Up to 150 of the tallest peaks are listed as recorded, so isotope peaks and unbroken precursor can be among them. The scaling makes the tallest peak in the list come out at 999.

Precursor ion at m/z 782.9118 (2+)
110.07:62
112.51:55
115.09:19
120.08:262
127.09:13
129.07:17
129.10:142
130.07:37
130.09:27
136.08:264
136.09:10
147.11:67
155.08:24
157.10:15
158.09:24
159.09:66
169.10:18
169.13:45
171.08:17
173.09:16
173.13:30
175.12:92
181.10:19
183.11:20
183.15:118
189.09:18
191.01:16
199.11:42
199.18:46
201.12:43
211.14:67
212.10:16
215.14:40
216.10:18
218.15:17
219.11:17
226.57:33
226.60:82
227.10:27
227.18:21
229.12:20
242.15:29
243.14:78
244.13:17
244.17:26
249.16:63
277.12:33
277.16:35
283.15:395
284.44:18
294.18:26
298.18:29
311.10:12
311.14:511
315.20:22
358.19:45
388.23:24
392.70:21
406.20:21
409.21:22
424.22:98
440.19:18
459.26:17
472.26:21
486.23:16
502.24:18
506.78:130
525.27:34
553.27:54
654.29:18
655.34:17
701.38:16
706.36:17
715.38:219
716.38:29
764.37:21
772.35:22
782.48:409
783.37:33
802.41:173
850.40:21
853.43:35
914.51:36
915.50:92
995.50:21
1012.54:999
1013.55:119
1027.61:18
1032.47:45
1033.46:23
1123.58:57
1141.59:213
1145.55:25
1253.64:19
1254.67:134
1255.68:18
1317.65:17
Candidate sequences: {"FYIQ[Deamidated]PLSPTEAAAR": "high"}
PTMs: deamidation on Q4
Elemental formula: C72H109N17O22
Theoretical neutral mass: 1563.7933 Da
Error: +10.1 ppm
Explained intensity: 69%
Backbone bonds with an ion: 8 of 13
Interpreted peaks: [(1012.54, "y10"), (311.14, "b2"), (283.15, "a2"), (136.08, "imm. Y"), (120.08, "imm. F"), (715.38, "y7"), (1141.59, "y11"), (802.41, "y8"), (1254.67, "y12"), (506.78, "y10^2"), (1013.55, "y10 isotope"), (183.15, "int. PL-CO"), (424.22, "b3"), (915.50, "y9"), (175.12, "y1"), (243.14, "int. IQ[Deamidated]"), (211.14, "int. PL"), (249.16, "int. YI-CO"), (1123.58, "y11-H2O"), (553.27, "b4"), (358.19, "y7^2"), (201.12, "int. LS"), (199.11, "int. PT"), (215.14, "int. IQ[Deamidated]-CO"), (277.16, "int. YI"), (525.27, "a4"), (173.13, "int. LS-CO"), (716.38, "y7 isotope"), (298.18, "int. PLS"), (227.10, "int. Q[Deamidated]P"), (158.09, "y1-NH3"), (388.23, "y4"), (392.70, "y8-H2O^2"), (183.11, "int. LS-H2O"), (181.10, "int. PT-H2O"), (1255.68, "y12 isotope")]

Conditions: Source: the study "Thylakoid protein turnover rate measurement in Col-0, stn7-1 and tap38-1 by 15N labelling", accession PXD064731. Taxon: Arabidopsis thaliana. Thylakoid proteins reduced (TCEP), alkylated (iodoacetamide), trypsin in-solution digest, C18 desalting; nano-LC (Ultimate 3000, PepMap C18) on Orbitrap Exploris 240 with a long acetonitrile gradient; 15N metabolic labelling for turnover. Sample conditions: strain: Col-0; genotype: wild type; treatment: 15N metabolic labelling. Enzyme: trypsin. Note that the data were acquired on Orbitrap Exploris 240 with HCD fragmentation.